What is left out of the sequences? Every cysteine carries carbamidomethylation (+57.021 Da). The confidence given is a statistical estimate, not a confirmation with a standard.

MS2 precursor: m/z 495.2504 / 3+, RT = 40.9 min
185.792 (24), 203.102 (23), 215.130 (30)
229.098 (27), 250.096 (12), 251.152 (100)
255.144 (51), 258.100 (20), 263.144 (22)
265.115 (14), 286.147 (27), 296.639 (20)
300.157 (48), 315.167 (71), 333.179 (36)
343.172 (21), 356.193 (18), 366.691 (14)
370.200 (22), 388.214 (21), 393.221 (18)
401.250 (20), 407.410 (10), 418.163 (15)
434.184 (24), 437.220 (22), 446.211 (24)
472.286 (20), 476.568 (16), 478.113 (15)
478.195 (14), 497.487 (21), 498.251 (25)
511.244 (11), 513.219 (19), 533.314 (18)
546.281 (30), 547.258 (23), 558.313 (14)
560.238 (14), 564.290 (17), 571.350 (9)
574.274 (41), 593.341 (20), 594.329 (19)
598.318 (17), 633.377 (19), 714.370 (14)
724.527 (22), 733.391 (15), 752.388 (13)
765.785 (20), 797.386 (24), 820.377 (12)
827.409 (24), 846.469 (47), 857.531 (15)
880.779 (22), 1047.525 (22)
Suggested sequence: ADLHHLGM[+15.9949]FLEGK (98%)
Elemental formula: C66H102N18O19S; Monoisotopic mass: 1482.7289 Da; Precursor mass error: +0.3 ppm; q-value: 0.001
Labelled peaks: 315.167 = y_3-H2O | 300.157 = b_3 | 846.469 = y_8-CH4SO | 574.274 = b_5 | 333.179 = y_3 | 546.281 = a_5 | 797.386 = y_7 | 446.211 = b_8 2+ | 437.220 = b_4 | 1047.525 = y_9 | 593.341 = y_5 | 733.391 = y_7-CH4SO

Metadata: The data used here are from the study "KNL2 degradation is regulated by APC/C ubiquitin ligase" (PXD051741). The sample originates from Arabidopsis thaliana. The sample: extract: IgG bead affinity purification, in-gel tryptic digest. The sample was digested using trypsin. MS used: maXis.